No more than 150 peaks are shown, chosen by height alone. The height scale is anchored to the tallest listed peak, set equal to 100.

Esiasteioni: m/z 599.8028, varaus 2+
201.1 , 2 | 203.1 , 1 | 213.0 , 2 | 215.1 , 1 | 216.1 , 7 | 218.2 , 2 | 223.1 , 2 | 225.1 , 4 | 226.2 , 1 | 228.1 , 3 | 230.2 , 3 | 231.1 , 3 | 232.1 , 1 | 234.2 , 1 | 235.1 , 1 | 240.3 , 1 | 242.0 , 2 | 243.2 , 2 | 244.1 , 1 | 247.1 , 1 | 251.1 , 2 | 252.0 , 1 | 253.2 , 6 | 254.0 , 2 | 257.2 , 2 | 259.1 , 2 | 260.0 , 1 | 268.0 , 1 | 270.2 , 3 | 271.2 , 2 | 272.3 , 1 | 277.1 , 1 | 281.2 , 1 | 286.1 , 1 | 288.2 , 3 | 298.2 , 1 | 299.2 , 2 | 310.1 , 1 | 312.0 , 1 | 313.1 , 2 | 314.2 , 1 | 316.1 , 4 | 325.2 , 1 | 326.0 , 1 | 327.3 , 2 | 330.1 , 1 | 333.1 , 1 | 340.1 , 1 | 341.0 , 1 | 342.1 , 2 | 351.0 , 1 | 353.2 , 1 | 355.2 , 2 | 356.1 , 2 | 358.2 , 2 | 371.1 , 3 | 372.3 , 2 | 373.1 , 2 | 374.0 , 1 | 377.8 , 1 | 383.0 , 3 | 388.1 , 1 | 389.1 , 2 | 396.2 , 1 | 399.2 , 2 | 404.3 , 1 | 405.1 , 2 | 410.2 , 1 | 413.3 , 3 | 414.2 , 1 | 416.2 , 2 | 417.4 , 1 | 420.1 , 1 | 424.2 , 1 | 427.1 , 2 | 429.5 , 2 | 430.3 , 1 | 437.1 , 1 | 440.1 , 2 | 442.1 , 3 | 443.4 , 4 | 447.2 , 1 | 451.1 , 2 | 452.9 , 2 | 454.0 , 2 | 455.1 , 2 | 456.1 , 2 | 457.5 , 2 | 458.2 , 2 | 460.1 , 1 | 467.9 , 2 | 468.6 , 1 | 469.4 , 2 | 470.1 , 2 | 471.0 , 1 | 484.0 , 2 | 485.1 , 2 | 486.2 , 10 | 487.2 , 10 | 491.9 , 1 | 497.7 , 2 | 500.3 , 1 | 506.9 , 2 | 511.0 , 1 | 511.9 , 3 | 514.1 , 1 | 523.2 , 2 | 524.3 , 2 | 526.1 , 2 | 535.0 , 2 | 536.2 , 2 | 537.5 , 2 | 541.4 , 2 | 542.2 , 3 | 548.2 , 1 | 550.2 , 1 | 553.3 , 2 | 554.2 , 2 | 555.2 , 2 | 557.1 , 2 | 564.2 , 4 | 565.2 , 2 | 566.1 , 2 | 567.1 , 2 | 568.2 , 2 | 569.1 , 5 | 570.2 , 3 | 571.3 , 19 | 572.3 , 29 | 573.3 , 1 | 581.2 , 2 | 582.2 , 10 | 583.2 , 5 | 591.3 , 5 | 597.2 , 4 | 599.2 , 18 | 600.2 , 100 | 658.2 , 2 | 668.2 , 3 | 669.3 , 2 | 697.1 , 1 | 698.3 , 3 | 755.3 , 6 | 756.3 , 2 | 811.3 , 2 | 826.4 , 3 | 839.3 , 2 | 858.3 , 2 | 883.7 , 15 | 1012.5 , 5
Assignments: 312.0 y2 | 413.3 y3 | 597.2 y5 | 668.2 y6 | 755.3 y7 | 826.4 y8 | 883.7 y9 | 442.1 y9^2+ | 1012.5 y10 | 316.1 b2 | 288.2 a2 | 416.2 a4 | 414.2 y3 isotope | 669.3 y6 isotope | 756.3 y7 isotope
Top candidate: WEGASAAITHR (0.99)
Modifications: none
Elemental formula: C52H79N17O16
Theoretical neutral mass: 1197.5891 Da
Intensity explained: 11%
Cleavages seen: 8 of 10
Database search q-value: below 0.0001
Observed mass: 1197.591 Da

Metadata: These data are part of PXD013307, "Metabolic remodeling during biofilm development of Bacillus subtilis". The biological source of the sample is Bacillus subtilis subsp. subtilis NCIB 3610 = ATCC 6051 = DSM 10. Experimental condition: strain: NCIB 3610; material: pellicle biofilm cells; time: 32 h. Proteolytic enzyme: trypsin. Peptides were fragmented with HCD. Fragment masses are of low resolution, good to about 0.5 m/z.